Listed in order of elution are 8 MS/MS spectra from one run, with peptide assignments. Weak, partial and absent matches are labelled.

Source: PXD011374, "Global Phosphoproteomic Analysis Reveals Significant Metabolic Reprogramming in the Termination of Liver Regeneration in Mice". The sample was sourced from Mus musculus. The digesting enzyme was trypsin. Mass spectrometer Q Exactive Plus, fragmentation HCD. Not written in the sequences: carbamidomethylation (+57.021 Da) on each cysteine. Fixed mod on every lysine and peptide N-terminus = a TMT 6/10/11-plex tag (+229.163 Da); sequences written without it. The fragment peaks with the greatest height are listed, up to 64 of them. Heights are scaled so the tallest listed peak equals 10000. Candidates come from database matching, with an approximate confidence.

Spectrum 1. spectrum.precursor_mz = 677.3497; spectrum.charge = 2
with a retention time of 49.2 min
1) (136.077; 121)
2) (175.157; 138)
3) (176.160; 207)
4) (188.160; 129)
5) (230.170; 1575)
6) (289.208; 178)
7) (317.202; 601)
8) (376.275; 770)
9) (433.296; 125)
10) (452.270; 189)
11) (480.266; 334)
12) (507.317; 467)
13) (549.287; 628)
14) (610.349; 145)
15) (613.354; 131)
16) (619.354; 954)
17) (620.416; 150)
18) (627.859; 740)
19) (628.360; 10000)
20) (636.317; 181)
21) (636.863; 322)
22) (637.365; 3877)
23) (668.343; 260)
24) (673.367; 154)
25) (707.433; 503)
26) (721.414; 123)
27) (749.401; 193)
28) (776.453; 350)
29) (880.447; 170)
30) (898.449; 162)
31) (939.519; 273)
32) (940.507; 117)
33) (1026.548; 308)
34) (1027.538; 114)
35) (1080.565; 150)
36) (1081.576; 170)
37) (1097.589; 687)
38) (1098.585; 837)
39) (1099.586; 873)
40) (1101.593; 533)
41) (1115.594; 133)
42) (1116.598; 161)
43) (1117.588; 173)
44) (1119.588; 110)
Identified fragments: 376.275 = y1 +K | 507.317 = y2 +M | 707.433 = y4 +SL | 317.202 = b1 +S | 480.266 = b2 +Y | 776.453 = y5-H3PO4 | 939.519 = y6-H3PO4 | 549.287 = b3-H3PO4 | 636.317 = b4-H3PO4 | 749.401 = b5-H3PO4 | 880.447 = b6-H3PO4 | 289.208 = a1 | 452.270 = a2 | 628.360 = p-H3PO4^2 | 668.343 = p-H2O^2 | 136.077 = imm Y | 230.170 = tag ion
Proposed sequence: SYS(+79.97)SLMK
Reliability: confident, 98%

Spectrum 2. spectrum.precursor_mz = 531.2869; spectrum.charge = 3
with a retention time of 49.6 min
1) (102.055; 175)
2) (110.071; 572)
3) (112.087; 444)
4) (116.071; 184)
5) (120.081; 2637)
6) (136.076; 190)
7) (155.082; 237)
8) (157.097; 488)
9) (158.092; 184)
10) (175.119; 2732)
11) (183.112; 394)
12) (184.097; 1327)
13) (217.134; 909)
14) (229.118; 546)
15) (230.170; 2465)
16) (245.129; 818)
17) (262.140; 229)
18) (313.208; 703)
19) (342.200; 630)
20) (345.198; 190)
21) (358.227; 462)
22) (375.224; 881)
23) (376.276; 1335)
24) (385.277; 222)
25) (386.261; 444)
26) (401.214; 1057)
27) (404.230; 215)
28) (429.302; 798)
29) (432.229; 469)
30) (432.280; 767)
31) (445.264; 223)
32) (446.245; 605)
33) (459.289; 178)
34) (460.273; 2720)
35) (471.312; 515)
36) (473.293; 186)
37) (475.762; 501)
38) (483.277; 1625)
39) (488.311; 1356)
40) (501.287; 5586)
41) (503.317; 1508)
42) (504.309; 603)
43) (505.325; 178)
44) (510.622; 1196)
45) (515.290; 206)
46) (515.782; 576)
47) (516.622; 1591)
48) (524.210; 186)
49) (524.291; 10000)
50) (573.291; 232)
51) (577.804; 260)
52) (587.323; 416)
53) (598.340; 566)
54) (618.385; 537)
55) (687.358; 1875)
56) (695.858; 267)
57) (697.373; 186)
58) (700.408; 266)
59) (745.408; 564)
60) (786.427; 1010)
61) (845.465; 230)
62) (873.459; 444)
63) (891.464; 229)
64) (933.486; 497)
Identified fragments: none made
Proposed sequence: unidentified

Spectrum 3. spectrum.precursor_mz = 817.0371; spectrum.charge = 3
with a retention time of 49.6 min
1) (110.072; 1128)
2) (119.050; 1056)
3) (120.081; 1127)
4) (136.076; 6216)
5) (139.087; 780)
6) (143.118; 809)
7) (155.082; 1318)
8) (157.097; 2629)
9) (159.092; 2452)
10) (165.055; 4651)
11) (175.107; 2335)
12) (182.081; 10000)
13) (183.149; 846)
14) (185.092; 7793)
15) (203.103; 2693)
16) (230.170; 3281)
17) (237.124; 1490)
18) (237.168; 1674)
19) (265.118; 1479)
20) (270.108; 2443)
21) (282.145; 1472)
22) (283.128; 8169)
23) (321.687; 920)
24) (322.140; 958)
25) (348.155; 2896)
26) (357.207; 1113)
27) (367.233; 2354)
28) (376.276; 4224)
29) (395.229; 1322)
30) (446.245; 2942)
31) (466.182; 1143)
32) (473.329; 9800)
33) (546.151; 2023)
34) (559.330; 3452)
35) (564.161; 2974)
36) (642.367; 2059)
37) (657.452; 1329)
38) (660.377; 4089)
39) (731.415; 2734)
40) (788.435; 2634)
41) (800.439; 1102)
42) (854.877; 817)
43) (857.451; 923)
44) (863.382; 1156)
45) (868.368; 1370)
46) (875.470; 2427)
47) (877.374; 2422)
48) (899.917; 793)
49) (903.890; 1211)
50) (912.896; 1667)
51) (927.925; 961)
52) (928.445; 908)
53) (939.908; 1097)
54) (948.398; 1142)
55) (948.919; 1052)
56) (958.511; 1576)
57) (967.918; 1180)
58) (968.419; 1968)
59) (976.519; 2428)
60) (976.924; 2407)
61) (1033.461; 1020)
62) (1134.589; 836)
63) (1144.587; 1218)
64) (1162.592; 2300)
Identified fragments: none made
Proposed sequence: none found

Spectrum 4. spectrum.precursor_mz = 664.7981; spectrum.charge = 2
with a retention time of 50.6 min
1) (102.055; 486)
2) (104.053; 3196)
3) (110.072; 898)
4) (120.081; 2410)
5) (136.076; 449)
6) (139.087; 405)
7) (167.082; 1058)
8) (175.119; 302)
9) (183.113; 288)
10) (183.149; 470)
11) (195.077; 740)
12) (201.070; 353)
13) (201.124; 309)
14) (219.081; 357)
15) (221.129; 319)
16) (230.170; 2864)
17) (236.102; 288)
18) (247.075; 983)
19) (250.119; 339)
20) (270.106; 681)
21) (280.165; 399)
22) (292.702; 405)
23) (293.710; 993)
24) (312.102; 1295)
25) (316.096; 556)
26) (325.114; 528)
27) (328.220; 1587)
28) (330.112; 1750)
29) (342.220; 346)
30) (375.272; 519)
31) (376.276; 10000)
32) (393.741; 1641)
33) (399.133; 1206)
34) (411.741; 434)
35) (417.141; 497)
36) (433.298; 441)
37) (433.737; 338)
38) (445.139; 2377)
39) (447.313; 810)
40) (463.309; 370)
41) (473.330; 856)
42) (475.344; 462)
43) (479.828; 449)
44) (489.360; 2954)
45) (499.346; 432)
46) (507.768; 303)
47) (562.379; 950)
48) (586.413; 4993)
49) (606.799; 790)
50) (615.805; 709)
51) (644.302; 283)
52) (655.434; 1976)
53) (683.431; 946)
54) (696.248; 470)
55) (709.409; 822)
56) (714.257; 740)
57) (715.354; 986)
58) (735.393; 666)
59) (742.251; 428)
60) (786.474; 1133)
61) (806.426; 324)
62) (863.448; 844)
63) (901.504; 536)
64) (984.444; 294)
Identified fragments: none made
Proposed sequence: no confident match

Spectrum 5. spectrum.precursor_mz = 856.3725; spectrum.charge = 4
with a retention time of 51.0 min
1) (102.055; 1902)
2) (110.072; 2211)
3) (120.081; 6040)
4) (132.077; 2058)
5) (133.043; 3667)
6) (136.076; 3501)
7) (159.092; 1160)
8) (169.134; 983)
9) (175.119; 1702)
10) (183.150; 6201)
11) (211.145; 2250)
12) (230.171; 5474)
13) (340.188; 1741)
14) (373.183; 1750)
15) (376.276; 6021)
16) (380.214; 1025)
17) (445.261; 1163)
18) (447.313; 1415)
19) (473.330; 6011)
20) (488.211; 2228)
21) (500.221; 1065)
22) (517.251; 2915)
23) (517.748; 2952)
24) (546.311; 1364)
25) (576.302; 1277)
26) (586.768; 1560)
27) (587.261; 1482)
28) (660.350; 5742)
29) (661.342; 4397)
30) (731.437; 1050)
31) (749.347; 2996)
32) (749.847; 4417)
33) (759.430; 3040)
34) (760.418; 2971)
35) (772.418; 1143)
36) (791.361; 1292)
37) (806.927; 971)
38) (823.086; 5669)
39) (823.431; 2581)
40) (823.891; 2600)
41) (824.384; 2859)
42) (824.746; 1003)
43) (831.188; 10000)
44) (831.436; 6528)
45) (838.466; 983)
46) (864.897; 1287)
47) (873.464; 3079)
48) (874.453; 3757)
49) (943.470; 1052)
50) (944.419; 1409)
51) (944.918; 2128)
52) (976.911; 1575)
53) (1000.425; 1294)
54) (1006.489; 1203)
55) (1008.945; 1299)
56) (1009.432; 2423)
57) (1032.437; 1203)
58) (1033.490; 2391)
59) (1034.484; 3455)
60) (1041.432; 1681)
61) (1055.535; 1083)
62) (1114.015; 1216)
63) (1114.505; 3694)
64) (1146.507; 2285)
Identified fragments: none made
Proposed sequence: not identified

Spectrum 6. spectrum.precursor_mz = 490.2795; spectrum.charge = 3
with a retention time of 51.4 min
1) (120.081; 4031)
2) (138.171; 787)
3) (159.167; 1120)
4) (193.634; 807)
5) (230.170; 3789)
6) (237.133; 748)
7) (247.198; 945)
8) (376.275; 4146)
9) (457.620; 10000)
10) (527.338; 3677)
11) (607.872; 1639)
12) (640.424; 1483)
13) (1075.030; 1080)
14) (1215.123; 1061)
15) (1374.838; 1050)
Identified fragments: none made
Proposed sequence: unassigned

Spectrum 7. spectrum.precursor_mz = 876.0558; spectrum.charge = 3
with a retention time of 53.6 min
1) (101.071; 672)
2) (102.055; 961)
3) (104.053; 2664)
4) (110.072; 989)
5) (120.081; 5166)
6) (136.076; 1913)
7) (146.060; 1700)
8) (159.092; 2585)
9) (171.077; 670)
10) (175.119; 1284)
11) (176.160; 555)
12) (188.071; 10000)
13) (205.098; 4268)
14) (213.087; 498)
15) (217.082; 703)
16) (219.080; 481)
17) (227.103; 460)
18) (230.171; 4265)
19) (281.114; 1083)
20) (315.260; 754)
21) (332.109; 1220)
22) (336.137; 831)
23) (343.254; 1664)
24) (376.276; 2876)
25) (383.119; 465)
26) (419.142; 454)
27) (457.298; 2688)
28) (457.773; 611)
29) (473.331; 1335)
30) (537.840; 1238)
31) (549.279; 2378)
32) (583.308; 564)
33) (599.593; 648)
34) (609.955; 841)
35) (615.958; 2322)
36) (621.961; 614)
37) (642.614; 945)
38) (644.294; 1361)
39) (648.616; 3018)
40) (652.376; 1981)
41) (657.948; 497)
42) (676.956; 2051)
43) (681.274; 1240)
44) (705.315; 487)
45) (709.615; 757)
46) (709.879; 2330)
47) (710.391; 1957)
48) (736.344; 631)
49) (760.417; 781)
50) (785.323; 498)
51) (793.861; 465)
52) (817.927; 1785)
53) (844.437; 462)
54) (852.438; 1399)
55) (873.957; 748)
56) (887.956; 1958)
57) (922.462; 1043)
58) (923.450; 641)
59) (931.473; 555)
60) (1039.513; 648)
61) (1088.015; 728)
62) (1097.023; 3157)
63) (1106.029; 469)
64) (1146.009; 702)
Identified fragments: 205.098 = y1 +W | 336.137 = y2 +M | 343.254 = b1 +L | 457.298 = b2 +N | 537.840 = b5^2 +PYK | 652.376 = b7^2 +ND | 760.417 = b9^2 +DT | 817.927 = b10^2 +D | 1146.009 = b16^2 | 852.438 = b11-H3PO4^2 | 887.956 = b12-H3PO4^2 | 931.473 = b13-H3PO4^2 | 1039.513 = b15-H3PO4^2 | 1097.023 = b16-H3PO4^2 | 315.260 = a1 | 332.109 = internal DDT | 419.142 = internal STDD | 104.053 = imm M | 136.076 = imm Y | 159.092 = imm W | 230.171 = tag ion
Proposed sequence: LNPYKNDDTDS(+79.97)ASTDDMW
Reliability: fairly confident, 95%

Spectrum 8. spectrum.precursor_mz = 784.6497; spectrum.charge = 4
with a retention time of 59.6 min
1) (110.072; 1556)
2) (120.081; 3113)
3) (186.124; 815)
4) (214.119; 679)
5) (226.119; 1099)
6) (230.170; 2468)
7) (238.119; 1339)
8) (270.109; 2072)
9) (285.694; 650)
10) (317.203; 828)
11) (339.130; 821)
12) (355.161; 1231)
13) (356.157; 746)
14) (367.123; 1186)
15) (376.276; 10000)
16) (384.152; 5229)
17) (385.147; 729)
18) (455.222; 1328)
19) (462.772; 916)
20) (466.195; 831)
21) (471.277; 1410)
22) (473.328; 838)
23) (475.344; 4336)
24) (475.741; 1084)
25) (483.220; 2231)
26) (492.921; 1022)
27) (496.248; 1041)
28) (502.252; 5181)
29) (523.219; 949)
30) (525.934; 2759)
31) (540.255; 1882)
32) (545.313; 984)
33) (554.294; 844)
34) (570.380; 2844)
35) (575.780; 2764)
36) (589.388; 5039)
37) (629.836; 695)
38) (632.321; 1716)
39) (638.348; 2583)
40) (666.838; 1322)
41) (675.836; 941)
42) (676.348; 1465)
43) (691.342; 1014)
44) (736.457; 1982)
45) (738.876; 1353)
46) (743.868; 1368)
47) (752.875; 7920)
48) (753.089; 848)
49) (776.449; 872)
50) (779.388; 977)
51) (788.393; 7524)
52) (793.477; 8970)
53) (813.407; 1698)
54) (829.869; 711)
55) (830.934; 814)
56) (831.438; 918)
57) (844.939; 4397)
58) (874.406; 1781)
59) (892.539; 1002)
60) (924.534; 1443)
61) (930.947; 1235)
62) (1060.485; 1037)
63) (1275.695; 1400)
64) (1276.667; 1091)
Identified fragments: none made
Proposed sequence: none found